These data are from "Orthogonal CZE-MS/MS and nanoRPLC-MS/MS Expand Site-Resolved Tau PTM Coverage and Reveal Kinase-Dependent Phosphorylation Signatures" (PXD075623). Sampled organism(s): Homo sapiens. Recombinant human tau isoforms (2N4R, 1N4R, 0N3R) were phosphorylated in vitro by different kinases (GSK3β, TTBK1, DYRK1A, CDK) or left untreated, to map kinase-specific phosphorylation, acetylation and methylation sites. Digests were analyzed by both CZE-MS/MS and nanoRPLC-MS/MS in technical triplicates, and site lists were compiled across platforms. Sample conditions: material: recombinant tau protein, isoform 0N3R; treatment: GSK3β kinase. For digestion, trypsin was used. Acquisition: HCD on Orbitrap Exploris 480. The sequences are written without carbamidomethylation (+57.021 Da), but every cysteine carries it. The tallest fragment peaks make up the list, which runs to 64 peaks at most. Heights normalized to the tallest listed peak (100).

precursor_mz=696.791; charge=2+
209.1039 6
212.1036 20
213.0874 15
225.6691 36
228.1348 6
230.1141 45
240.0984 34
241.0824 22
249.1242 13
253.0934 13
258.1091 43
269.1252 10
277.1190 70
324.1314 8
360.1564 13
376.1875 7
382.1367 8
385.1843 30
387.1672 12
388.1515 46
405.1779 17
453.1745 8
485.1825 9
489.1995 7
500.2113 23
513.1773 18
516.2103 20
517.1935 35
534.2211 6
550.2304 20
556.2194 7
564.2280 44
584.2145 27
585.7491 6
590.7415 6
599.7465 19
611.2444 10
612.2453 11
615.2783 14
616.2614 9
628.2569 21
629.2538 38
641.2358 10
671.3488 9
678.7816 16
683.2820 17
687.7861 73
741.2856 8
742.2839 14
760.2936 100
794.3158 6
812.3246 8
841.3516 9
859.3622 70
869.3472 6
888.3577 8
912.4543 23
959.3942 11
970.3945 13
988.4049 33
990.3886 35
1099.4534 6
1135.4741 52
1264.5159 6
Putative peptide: QEFEVMEDHAGT (99%)
Mods: none | Formula: C58H85N15O23S | Explained intensity: 78% | Bonds covered: 8 of 11 | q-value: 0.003 | Taxon: Homo sapiens | Termini: one end was not made by the enzyme
Annotation: 385.18 = y4, 500.21 = y5, 629.25 = y6, 760.29 = y7, 859.36 = y8, 988.40 = y9, 1135.47 = y10, 1264.52 = y11, 258.11 = b2, 405.18 = b3, 534.22 = b4, 611.24 = y6-H2O, 742.28 = y7-H2O, 841.35 = y8-H2O, 970.39 = y9-H2O, 240.10 = b2-H2O, 241.08 = b2-NH3, 387.17 = b3-H2O, 388.15 = b3-NH3, 516.21 = b4-H2O, 517.19 = b4-NH3, 615.28 = b5-H2O, 616.26 = b5-NH3, 990.39 = b8-H2O, 564.23 = b9-H2O²⁺, 599.75 = b10-H2O²⁺, 628.26 = b11-H2O²⁺, 230.11 = a2, 687.79 = precursor-H2O²⁺, 209.10 = internal-HA, 249.12 = internal-EF-CO, 253.09 = internal-DH, 277.12 = internal-EF, 324.13 = internal-DHA, 360.16 = internal-EVM, 376.19 = internal-FEV, 382.14 = internal-EDH, 453.17 = internal-EDHA, 489.20 = internal-EVME, 513.18 = internal-MEDH